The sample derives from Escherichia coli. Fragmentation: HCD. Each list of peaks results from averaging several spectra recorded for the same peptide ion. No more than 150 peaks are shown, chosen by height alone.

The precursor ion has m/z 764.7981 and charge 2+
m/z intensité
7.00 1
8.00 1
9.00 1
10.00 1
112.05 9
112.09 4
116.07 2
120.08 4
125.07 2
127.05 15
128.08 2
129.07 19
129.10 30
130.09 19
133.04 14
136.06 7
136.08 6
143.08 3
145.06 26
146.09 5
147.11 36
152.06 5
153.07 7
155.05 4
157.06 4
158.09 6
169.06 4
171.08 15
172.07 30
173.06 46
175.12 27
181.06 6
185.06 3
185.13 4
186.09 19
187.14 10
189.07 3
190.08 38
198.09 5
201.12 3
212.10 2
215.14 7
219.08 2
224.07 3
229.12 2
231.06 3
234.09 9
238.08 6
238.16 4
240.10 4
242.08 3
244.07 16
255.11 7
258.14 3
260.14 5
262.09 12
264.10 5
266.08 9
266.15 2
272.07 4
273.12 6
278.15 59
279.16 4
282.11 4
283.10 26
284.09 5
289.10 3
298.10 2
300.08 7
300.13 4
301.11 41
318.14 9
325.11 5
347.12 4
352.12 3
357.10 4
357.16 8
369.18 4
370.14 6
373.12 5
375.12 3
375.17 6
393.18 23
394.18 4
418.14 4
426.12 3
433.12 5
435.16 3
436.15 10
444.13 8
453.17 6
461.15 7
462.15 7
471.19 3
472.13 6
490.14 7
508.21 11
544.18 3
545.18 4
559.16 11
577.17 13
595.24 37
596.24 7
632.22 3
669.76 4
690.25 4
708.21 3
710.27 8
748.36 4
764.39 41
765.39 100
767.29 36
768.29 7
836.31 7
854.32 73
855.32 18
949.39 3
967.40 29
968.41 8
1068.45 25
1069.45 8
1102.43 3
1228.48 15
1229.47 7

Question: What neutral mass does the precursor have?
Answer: A neutral mass of 1527.582 Da follows from (m/z − 1.00728) × 2.

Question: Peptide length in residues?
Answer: Residues: 14.

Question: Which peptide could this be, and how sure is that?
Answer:
#1 DGQC[Carbamidomethyl]TLSGDSDDMK (confidence 99%)

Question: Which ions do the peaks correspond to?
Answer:
854.32	y8
278.15	y2
173.06	b2
301.11	b3
595.24	y5
767.29	y7
147.11	y1
129.10	y1-H2O
967.40	y9
145.06	a2
283.10	b3-H2O
1068.45	y10
393.18	y3
130.09	y1-NH3
186.09	int GQ
855.32	y8 13C
244.07	int C[Carbamidomethyl]T-H2O
1228.48	y11
133.04	immonium C(cam)
262.09	int C[Carbamidomethyl]T
508.21	y4
187.14	int TL-CO
234.09	int C[Carbamidomethyl]T-CO
968.41	y9 13C
1069.45	y10 13C
710.27	y6
461.15	b4
215.14	int TL
836.31	y8-H2O
768.29	y7 13C
1229.47	y11 13C
596.24	y5 13C
375.17	y3-H2O
158.09	int GQ-CO
273.12	a3
260.14	y2-H2O
284.09	b3-NH3
433.12	int DSDD
347.12	int SGDS
669.76	y12-H2O²⁺
279.16	y2 13C
155.05	b2-H2O
394.18	y3 13C
375.12	int GDSD
201.12	int LS
289.10	int QC[Carbamidomethyl]
544.18	b5-H2O
231.06	int DD
949.39	y9-H2O
258.14	int LSG

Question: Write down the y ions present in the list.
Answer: y1, y2, y3, y4, y5, y6, y7, y8, y9, y10 and y11.

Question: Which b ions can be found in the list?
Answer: b2, b3 and b4.